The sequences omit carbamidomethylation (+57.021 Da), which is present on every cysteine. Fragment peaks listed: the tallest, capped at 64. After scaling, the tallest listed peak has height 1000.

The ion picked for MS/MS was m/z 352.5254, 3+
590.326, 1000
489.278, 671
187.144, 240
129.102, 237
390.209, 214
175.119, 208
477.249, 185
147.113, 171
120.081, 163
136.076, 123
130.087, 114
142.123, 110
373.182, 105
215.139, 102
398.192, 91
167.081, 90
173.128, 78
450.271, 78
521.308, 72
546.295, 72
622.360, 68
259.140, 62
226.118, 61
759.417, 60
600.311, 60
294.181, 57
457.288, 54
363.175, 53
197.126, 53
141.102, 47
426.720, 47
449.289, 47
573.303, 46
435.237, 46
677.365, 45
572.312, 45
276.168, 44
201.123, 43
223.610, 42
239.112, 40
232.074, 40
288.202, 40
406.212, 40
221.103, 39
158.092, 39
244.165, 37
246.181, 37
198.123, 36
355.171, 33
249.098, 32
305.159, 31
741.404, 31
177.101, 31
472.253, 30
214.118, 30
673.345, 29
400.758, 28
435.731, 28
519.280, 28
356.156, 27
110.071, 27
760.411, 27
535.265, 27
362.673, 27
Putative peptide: APQHTAVGFK
How sure: 0.99
Modifications: none
Elemental formula: C48H74N14O13
Monoisotopic mass: 1054.5560 Da
Mass error: -1.5 ppm
Explained intensity: 22%
Bond coverage: 6 of 9
Observed mass: 1054.554 Da
Fragment assignments: 110.071 imm(H) | 120.081 imm(F) | 129.102 y1-H2O | 130.087 y1-NH3 | 141.102 a2 | 147.113 y1 | 294.181 y2 | 373.182 b8-NH3++ | 435.237 y8-H2O++ | 435.731 y8-NH3++ | 450.271 y4 | 521.308 y5 | 535.265 b5 | 622.360 y6 | 741.404 y7-H2O | 759.417 y7

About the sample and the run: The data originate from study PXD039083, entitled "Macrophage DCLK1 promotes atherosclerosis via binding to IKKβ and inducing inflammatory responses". organism=Homo sapiens. Conditions of this sample: strain: HEK293T; material: cell lysate immunoprecipitate; genotype: Flag-DCLK1 overexpression; extract: co-immunoprecipitation. The protein sample was treated with trypsin for digestion. Mass spectrometer Q Exactive Plus, fragmentation HCD.